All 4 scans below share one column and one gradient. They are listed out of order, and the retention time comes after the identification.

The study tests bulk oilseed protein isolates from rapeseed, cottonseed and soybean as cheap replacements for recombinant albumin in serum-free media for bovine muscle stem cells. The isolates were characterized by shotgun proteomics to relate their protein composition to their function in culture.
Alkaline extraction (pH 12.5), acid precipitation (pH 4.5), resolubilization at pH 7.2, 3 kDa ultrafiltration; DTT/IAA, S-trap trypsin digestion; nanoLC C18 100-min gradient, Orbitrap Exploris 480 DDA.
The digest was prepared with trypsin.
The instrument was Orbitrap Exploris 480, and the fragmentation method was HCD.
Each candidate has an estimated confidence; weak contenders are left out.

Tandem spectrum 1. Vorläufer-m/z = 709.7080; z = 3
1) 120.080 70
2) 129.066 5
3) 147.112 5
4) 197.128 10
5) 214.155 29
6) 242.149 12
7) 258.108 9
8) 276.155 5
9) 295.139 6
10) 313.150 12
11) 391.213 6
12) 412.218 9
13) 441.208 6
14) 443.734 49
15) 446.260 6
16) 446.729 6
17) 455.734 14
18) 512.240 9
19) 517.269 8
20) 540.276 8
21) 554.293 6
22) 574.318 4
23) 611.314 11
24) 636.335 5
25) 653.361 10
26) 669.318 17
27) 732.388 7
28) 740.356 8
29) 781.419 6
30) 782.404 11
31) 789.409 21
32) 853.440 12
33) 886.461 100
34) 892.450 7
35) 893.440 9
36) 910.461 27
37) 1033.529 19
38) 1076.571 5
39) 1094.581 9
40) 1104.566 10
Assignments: 147.112 [y1+ +K], 276.155 [y2+ +E], 446.260 [y4+ +AV], 574.318 [y5+ +Q], 732.388 [y7+ +SA], 789.409 [y8+ +G], 886.461 [y9+ +P], 443.734 [y9++], 1033.529 [y10+ +F], 517.269 [y10++], 1104.566 [y11+ +A], 242.149 [b2+ +QI], 554.293 [b5+ +PSQ], 653.361 [b6+ +V], 781.419 [b7+ +Q], 910.461 [b8+ +E], 1094.581 [b10+ +LA], 636.335 [b6-NH3+], 892.450 [b8-H2O+], 893.440 [b8-NH3+], 1076.571 [b10-H2O+], 214.155 [a2+], 258.108 [internal QE], 295.139 [internal PSQ-H2O], 313.150 [internal PSQ], 412.218 [internal PSQV], 441.208 [internal PGSAQ], 540.276 [internal PSQVQ], 669.318 [internal PSQVQE], 120.080 [immonium F]
ID: QIPSQVQELAFPGSAQAVEK (confidence 0.99)
Elution time: 53.0 minutes

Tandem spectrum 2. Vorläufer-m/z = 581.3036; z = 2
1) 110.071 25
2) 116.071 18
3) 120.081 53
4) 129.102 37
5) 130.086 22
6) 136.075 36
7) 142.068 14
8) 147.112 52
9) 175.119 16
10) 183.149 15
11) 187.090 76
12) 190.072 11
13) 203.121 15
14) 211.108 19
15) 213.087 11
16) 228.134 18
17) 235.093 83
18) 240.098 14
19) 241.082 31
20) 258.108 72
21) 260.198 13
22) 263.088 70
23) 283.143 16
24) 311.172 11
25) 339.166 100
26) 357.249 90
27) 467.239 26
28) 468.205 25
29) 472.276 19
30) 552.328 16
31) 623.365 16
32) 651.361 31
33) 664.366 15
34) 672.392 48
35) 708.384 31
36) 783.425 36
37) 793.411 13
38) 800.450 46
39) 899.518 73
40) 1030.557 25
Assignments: 147.112 [y1+ +K], 260.198 [y2+ +I], 357.249 [y3+ +P], 472.276 [y4+ +D], 672.392 [y6+ +SL], 800.450 [y7+ +Q], 899.518 [y8+ +V], 1030.557 [y9+ +M], 263.088 [b2+ +MM], 129.102 [y1-H2O+], 130.086 [y1-NH3+], 783.425 [y7-NH3+], 235.093 [a2+], 213.087 [internal DP], 228.134 [internal VQ]
ID: MMVQSLDPIK (confidence 0.99)
Elution time: 47.9 minutes

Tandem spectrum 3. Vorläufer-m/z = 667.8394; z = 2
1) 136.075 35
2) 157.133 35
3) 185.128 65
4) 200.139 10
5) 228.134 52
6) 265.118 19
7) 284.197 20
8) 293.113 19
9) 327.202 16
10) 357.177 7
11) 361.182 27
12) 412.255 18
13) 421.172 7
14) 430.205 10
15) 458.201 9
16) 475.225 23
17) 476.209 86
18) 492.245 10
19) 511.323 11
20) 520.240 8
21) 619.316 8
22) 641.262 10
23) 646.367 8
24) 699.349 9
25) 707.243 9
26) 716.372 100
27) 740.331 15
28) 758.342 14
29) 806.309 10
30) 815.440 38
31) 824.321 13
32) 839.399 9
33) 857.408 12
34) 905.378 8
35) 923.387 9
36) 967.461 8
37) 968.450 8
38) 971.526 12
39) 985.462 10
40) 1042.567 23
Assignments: 815.440 [y7+], 971.526 [y9+ +GV], 1042.567 [y10+ +A], 293.113 [b2+ +YE], 421.172 [b4+ +AG], 520.240 [b5+ +V], 699.349 [y6-NH3+], 265.118 [a2+], 492.245 [a5+], 228.134 [internal AGV], 327.202 [internal AGVV], 357.177 [internal EAGV], 136.075 [immonium Y]
ID: YEAGVVPPARFE (confidence 0.99)
Elution time: 46.0 minutes

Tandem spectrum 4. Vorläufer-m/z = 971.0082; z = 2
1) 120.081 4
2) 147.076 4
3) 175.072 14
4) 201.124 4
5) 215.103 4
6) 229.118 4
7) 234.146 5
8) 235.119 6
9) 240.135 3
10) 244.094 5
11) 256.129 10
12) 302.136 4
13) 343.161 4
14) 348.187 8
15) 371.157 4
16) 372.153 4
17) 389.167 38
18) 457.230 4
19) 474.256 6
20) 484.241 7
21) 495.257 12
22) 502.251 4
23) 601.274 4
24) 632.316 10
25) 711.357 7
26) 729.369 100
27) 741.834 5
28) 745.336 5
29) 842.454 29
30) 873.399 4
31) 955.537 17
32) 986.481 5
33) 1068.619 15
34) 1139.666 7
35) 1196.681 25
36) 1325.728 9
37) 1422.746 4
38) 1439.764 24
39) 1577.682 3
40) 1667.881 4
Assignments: 234.146 [y2+ +SK], 348.187 [y3+ +N], 495.257 [y4+ +F], 632.316 [y5+ +H], 729.369 [y6+ +P], 842.454 [y7+ +L], 955.537 [y8+ +L], 1068.619 [y9+ +L], 1139.666 [y10+ +A], 1196.681 [y11+ +G], 1325.728 [y12+ +E], 1439.764 [y13+ +N], 1667.881 [y15+ +DI], 175.072 [b2+ +SS], 389.167 [b4+ +VD], 502.251 [b5+ +I], 745.336 [b7+ +NE], 873.399 [b9+ +GA], 986.481 [b10+ +L], 711.357 [y6-H2O+], 1422.746 [y13-NH3+], 256.129 [b3-H2O+], 371.157 [b4-H2O+], 484.241 [b5-H2O+], 147.076 [a2+], 474.256 [a5+], 201.124 [internal DI-CO], 215.103 [internal VD], 229.118 [internal DI], 235.119 [internal PH], 244.094 [internal NE], 302.136 [internal SVD], 343.161 [internal DIN], 372.153 [internal NEGA], 120.081 [immonium F]
ID: SSVDINEGALLLPHFNSK (confidence 0.99)
Elution time: 69.2 minutes